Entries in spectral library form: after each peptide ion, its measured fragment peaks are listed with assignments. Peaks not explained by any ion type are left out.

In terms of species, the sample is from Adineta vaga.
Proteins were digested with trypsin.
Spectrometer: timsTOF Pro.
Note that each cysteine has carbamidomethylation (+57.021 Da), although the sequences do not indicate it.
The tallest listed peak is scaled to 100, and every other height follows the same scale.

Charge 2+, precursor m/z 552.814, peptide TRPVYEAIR
```text
241.1294	14 = b2-NH3
258.1519	3 = b2
271.1759	3 = y2-NH3
342.2180	4 = y3-NH3
359.2399	8 = y3
360.1918	6 = internal PVY
364.1481	3 = internal YEA
424.2377	3 = y7^2+
454.2716	7 = b4
488.2825	5 = y4
489.2351	8 = internal PVYE
493.7754	2 = y8-NH3^2+
502.2807	3 = y8^2+
543.8091	3 = precursor-H2O^2+
544.3059	5 = precursor-NH3^2+
560.2718	7 = internal PVYEA
600.3181	3 = b5-NH3
617.3482	5 = b5
651.3472	30 = y5
718.3886	16 = a6
746.3844	33 = b6
750.4172	12 = y6
789.4239	6 = a7
817.4207	27 = b7
829.4628	4 = y7-H2O
830.4395	6 = y7-NH3
847.4700	100 = y7
902.5151	19 = a8
930.4995	9 = b8
931.5084	9 = b8 M+1
986.5415	3 = y8-NH3
```
Probability correct: 99%